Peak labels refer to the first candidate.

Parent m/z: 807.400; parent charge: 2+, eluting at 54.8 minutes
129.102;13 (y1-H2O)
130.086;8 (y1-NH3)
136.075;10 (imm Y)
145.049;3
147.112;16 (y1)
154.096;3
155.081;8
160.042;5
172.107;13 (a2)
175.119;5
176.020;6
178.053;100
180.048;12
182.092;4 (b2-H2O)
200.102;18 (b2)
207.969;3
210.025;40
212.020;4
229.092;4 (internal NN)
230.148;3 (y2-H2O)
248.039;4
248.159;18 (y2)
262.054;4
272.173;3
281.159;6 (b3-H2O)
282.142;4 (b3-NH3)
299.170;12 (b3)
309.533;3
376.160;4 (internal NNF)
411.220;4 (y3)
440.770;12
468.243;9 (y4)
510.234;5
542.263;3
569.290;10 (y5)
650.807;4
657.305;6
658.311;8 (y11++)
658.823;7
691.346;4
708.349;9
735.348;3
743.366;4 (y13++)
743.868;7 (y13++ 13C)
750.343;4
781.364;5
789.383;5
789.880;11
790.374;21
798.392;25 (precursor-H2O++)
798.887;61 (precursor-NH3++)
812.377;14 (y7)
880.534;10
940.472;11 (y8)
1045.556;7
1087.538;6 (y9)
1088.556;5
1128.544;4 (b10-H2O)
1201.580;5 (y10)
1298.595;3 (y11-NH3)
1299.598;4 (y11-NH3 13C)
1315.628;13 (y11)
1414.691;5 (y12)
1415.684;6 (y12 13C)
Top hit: QAVNNFKNETGYTK
Estimated confidence: high, 99%
Formula: C70H108N20O24
Calculated monoisotopic mass: 1612.7845 Da
Cleavages seen: 12 of 13
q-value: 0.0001

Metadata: The study's record names Homo sapiens and Mus musculus. The sample was digested using trypsin. Instrument for these spectra: Q Exactive.